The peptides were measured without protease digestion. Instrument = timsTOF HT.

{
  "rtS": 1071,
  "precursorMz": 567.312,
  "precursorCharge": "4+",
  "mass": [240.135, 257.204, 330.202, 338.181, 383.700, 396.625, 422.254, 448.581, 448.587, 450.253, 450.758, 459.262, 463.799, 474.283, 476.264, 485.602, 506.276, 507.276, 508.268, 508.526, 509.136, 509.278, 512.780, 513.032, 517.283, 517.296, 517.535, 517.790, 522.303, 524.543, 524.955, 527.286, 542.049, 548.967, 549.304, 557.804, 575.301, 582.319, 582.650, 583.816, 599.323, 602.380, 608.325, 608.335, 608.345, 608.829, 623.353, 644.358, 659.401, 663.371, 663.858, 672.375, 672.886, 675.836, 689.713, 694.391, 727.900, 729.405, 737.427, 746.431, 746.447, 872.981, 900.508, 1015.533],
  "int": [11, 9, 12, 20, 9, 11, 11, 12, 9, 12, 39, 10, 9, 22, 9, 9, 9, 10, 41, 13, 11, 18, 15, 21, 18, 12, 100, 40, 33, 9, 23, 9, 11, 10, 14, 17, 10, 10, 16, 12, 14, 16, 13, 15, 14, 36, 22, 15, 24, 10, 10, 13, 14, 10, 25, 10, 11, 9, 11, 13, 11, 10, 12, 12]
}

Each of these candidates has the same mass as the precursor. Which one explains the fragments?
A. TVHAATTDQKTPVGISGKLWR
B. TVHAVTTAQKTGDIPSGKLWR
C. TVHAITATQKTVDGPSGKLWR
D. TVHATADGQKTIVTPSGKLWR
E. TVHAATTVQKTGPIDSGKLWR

(C)

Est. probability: 0.99
Explained peaks:
330.202	y5^2+
338.181	b3
448.587	y12^3+
450.758	y8^2+
474.283	y3
508.268	y9^2+
517.283	y19^4+
517.296	b10-18^2+
517.790	b10-17^2+
522.303	b5
524.955	y14^3+
542.049	y20^4+
557.804	y10^2+
582.319	y16^3+
582.650	y16^3+ isotope
599.323	y11-18^2+
602.380	y4
608.325	y11^2+
623.353	b6
659.401	y5
663.371	y12-18^2+
663.858	y12-17^2+
672.375	y12^2+
694.391	b7
727.900	y13-17^2+
729.405	y6-17
746.431	y6
872.981	y16^2+
900.508	y8
1015.533	y9